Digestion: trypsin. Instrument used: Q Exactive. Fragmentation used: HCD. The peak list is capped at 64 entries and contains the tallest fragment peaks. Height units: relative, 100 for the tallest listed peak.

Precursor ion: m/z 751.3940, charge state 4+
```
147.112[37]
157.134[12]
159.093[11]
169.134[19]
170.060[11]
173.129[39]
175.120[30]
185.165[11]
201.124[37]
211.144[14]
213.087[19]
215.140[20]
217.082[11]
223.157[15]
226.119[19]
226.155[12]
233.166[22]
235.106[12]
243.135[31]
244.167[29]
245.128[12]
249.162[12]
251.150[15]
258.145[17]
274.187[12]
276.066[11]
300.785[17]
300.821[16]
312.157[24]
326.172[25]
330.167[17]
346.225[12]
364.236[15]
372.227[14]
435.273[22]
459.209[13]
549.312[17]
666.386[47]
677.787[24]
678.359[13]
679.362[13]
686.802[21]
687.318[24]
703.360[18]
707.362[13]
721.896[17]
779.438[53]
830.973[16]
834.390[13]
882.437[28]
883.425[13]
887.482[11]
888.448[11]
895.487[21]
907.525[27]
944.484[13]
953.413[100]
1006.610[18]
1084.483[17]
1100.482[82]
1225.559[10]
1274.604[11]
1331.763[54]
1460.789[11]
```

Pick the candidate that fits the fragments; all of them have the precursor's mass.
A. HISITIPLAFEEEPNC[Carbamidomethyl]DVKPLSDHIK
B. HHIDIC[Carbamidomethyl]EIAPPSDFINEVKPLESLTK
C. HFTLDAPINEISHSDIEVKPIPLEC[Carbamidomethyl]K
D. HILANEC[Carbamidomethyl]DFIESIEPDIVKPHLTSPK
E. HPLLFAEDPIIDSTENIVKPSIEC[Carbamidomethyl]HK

D, peptide HILANEC[Carbamidomethyl]DFIESIEPDIVKPHLTSPK. b and y ions with a match: 2 for A, 1 for B, 2 for C, 17 for D and 1 for E.

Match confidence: probable, 90%
Peak identities:
953.413,b8+
1100.482,b9+
1331.763,y12+
779.438,y7+
666.386,y12++
173.129,int. SI-CO
147.112,y1+
201.124,int. SI
243.135,int. IE
244.167,y2+
907.525,y8+
326.172,int. PDI
312.157,int. IES-H2O
435.273,b4+
895.487,y16++
215.140,int. LT
213.087,int. PD
1006.610,y9+
330.167,int. IES
721.896,y13-H2O++
549.312,b5+
830.973,y15++
223.157,a2+
251.150,b2+
364.236,b3+
459.209,int. ESIE
678.359,b6+
226.155,y2-H2O+
346.225,b3-H2O+
217.082,int. ES
1460.789,y13+
276.066,int. C[Carbamidomethyl]D